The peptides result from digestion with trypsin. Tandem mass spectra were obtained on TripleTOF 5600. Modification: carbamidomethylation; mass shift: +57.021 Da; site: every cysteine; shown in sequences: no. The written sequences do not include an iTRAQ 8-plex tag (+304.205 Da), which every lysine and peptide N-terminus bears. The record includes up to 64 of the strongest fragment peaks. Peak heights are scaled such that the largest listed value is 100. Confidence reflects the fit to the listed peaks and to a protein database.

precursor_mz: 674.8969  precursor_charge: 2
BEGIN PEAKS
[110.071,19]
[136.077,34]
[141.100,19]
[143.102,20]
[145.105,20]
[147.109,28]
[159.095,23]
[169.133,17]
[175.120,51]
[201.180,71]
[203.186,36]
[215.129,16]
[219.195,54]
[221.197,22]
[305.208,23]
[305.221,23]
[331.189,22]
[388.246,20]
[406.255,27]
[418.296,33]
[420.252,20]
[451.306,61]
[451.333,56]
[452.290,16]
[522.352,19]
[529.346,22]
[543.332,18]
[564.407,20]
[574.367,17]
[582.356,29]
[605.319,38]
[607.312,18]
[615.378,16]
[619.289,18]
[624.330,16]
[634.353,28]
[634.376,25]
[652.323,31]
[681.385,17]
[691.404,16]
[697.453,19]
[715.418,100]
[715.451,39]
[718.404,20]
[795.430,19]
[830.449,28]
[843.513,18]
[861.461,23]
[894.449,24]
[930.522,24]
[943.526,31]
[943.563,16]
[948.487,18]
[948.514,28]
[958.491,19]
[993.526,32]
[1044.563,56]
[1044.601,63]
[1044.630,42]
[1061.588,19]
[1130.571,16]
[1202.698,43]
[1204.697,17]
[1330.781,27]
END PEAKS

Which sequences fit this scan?
TLDWAGLLR 0.99

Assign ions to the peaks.
y6: 715.42
y1: 175.12
y8: 943.53
y7: 830.45
b6: 948.51
b1: 406.26
b3: 634.38
imm(W): 159.10
y5: 529.35
b7: 1061.59

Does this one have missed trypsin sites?
The peptide contains none.

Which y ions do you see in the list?
y1, y5, y6, y7 and y8.